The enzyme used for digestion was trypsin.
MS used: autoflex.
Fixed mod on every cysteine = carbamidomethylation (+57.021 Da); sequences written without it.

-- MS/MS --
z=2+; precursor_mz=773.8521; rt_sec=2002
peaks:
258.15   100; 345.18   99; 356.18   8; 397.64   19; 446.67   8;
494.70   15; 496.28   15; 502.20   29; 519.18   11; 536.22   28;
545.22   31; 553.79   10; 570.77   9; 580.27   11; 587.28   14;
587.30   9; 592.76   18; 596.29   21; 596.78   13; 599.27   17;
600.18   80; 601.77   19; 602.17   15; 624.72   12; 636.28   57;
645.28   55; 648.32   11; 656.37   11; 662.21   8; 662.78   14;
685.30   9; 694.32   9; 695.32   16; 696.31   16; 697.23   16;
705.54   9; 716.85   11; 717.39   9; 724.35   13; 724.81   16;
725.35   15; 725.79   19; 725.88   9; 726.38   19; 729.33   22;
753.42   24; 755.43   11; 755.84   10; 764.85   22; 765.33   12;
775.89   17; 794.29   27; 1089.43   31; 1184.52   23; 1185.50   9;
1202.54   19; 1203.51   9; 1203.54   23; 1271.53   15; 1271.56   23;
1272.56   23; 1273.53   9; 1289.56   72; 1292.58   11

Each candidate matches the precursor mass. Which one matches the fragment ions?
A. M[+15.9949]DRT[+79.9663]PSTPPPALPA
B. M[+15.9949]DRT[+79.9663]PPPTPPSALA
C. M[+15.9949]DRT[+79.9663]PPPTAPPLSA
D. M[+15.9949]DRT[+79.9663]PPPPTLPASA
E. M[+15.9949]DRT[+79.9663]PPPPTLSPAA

Which one? E, M[+15.9949]DRT[+79.9663]PPPPTLSPAA.

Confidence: 0.99
Annotated peaks: 258.15 y3, 345.18 y4, 656.37 y7, 753.42 y8, 600.18 b4, 697.23 b5, 794.29 b6, 494.70 b8^2, 1089.43 b9, 545.22 b9^2, 1202.54 b10, 601.77 b10^2, 1289.56 b11, 645.28 b11^2, 729.33 b13^2, 502.20 b4-98, 599.27 b5-98, 696.31 b6-98, 536.22 b9-18^2, 1184.52 b10-18, 1185.50 b10-17, 592.76 b10-18^2, 1271.56 b11-18, 596.29 b11-98^2, 636.28 b11-18^2, 685.30 b12-17^2, 764.85 precursor-18^2, 765.33 precursor-17^2, 1203.54 b10 13C, 1272.56 b11-18 13C